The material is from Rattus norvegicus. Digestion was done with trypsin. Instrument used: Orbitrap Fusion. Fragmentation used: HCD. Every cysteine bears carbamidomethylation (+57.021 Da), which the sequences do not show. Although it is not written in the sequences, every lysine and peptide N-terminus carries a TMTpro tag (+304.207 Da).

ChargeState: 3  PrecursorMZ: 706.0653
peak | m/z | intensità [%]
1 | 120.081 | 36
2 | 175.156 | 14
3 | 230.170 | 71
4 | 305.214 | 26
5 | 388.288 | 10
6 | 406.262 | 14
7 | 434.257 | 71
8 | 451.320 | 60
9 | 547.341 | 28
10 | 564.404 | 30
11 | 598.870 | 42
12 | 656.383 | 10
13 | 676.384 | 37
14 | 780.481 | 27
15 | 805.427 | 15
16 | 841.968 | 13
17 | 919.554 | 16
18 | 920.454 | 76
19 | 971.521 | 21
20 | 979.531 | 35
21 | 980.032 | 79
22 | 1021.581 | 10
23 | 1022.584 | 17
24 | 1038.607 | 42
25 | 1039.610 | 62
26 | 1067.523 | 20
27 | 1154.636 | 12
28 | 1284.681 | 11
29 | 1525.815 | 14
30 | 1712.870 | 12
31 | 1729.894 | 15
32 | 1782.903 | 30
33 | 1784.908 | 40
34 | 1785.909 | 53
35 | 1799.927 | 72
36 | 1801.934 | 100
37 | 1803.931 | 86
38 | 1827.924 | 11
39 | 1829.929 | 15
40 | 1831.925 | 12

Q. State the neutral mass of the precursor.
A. 2115.174 Da, calculated as (m/z − 1.00728) × 3.

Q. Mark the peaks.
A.
  120.081 F immonium
  305.214 tag ion
  406.262 a1
  434.257 b1
  451.320 y1
  547.341 b2
  564.404 y2
  598.870 y7++
  656.383 y8++
  676.384 b3
  780.481 y4
  805.427 b4
  841.968 y11++
  919.554 y5-NH3
  920.454 b5
  1067.523 b6

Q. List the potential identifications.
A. ELEEDFIRSELK - 99%

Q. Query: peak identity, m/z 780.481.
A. Identity of m/z 780.481: y4 - the last 4 residues (SELK), charge 1+.